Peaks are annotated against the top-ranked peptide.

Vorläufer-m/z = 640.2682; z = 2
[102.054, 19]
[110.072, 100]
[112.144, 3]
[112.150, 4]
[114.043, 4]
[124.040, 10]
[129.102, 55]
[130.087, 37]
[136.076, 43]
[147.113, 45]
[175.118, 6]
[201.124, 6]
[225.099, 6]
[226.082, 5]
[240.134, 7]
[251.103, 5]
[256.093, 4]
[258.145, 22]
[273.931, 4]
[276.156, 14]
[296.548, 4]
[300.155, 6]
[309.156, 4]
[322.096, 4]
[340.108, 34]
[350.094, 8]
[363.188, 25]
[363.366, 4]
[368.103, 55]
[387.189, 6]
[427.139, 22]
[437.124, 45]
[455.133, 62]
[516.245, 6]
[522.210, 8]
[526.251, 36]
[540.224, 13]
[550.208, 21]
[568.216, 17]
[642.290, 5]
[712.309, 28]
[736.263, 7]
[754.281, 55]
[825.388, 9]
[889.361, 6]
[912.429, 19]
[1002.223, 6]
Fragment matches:
102.054: E immonium
110.072: H immonium
129.102: y1-H2O+
130.087: y1-NH3+
136.076: Y immonium
147.113: y1+
201.124: internal-SI
225.099: internal-SH
251.103: internal-YS
258.145: y2-H2O+
276.156: y2+
300.155: internal-IAD
340.108: a3+
350.094: b3-H2O+
363.188: y3+
368.103: b3+
387.189: internal-SIAD
427.139: a4+
437.124: b4-H2O+
455.133: b4+
516.245: y9-H2O++
526.251: y4+
540.224: a5+
550.208: b5-H2O+
568.216: b5+
712.309: y6+
736.263: b7-H2O+
754.281: b7+
825.388: y7+
912.429: y8+
Proposed peptide: C[+39.9949]SHSIADYSEK
Estimated probability: 70%
Next best: none of these, probability 30%
Precursor neutral mass: 1278.522 Da

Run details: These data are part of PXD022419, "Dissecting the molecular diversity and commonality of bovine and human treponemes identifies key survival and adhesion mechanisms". Sample details: organism: Treponema pedis; material: cell pellet. Peptides were generated by digestion with trypsin. Measurements were performed with Q Exactive as the instrument.